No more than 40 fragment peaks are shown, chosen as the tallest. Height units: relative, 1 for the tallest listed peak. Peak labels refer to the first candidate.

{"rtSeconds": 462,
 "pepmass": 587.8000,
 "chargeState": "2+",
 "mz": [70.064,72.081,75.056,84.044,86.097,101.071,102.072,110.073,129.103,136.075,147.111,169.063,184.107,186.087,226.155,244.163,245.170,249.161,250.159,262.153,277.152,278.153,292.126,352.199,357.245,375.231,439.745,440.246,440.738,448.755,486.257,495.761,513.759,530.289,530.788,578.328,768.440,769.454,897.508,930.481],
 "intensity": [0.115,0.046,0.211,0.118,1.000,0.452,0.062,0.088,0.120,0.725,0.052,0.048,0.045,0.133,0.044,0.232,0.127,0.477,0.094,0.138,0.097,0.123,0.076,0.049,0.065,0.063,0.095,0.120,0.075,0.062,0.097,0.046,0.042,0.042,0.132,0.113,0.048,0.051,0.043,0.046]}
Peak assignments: nothing assigned
Proposed sequence: unknown
Observed mass: 1173.585 Da

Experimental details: The sample material stems from Brassica oleracea var. italica. Sample details: material: seedlings. Protease for the digest: trypsin. Fragment spectra were generated by HCD and measured on 6550 iFunnel Q-TOF LC/MS.